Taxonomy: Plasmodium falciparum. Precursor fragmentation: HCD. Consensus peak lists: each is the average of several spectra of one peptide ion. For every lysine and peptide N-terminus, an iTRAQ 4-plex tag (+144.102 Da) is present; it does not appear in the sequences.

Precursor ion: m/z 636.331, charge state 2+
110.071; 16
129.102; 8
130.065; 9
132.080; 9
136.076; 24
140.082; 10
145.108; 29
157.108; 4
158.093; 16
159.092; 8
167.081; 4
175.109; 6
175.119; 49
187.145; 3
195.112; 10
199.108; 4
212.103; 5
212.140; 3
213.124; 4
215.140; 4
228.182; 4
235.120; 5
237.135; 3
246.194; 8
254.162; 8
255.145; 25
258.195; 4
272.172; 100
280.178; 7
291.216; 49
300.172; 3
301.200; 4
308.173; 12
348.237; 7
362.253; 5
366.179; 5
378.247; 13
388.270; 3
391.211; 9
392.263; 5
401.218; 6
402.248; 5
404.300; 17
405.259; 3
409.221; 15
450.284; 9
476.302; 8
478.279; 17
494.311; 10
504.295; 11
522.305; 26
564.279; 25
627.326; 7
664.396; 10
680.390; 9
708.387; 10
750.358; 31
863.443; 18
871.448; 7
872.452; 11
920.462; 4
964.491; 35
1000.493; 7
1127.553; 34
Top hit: YTLWYEPR [0.99]
PTMs: only the fixed ones
Theoretical neutral mass: 1270.6468 Da
Intensity explained: 62%
Bonds covered: 7 of 7
Matched peaks:
110.071; 16 [unassigned]
129.102; 8 [unassigned]
130.065; 9 [unassigned]
132.080; 9 [unassigned]
136.076; 24 [immonium Y]
140.082; 10 [unassigned]
145.108; 29 [cleaved tag]
157.108; 4 [y1-18]
158.093; 16 [y1-17]
159.092; 8 [immonium W]
167.081; 4 [unassigned]
175.109; 6 [unassigned]
175.119; 49 [y1]
187.145; 3 [int TL-28]
195.112; 10 [unassigned]
199.108; 4 [unassigned]
212.103; 5 [unassigned]
212.140; 3 [unassigned]
213.124; 4 [unassigned]
215.140; 4 [int TL]
228.182; 4 [unassigned]
235.120; 5 [unassigned]
237.135; 3 [unassigned]
246.194; 8 [unassigned]
254.162; 8 [y2-18]
255.145; 25 [y2-17]
258.195; 4 [unassigned]
272.172; 100 [y2]
280.178; 7 [a1]
291.216; 49 [unassigned]
300.172; 3 [int LW]
301.200; 4 [unassigned]
308.173; 12 [b1]
348.237; 7 [unassigned]
362.253; 5 [unassigned]
366.179; 5 [unassigned]
378.247; 13 [unassigned]
388.270; 3 [unassigned]
391.211; 9 [b2-18]
392.263; 5 [unassigned]
401.218; 6 [y3]
402.248; 5 [unassigned]
404.300; 17 [unassigned]
405.259; 3 [unassigned]
409.221; 15 [b2]
450.284; 9 [unassigned]
476.302; 8 [unassigned]
478.279; 17 [unassigned]
494.311; 10 [a3]
504.295; 11 [b3-18]
522.305; 26 [b3]
564.279; 25 [y4]
627.326; 7 [precursor-18^2+]
664.396; 10 [unassigned]
680.390; 9 [a4]
708.387; 10 [b4]
750.358; 31 [y5]
863.443; 18 [y6]
871.448; 7 [b5]
872.452; 11 [unassigned]
920.462; 4 [unassigned]
964.491; 35 [y7]
1000.493; 7 [b6]
1127.553; 34 [unassigned]